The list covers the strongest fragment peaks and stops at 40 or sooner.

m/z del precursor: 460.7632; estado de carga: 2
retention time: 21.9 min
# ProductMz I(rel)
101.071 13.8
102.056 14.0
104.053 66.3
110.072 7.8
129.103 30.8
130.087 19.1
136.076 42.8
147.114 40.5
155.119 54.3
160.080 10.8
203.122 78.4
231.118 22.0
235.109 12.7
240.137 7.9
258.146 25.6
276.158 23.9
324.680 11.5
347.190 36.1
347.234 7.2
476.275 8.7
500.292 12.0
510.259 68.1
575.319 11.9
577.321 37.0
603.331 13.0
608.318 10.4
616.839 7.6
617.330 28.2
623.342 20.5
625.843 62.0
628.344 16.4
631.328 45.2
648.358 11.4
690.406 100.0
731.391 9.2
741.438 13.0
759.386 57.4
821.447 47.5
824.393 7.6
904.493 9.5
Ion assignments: 102.056 Imm-E, 104.053 Imm-M, 129.103 y1-H2O, 130.087 y1-NH3, 147.114 y1, 203.122 a2, 231.118 b2, 347.234 y3, 476.275 y4, 577.321 y5, 690.406 y6, 821.447 y7
ID: VMLTESLK - 0.99
Calculated mass: 919.5049 Da | Error: +7.6 ppm | Bonds covered: 6 of 7 | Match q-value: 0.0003 | Source protein: Glycosyl transferase family 1 domain-containing protein (C3Y92_19975, A0A4V0YRF0) | Stretches of unproven order: S6-L7
Looks chimeric with: MTRLEQIYAEK, charge 3, m/z 461.25; its peaks: 276.158 y2, 510.259 y4, 623.342 y5, 631.328 b5, 759.386 b6

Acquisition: Experimental condition: material: cells; genotype: wild type; treatment: electron donor: methanol; dose: 20 mM; medium: sulfate basal medium with cobalt and vitamin B12; time: mid-exponential phase. Proteins were subjected to digestion with trypsin. Note that the data were acquired on Orbitrap Exploris 480 with HCD fragmentation.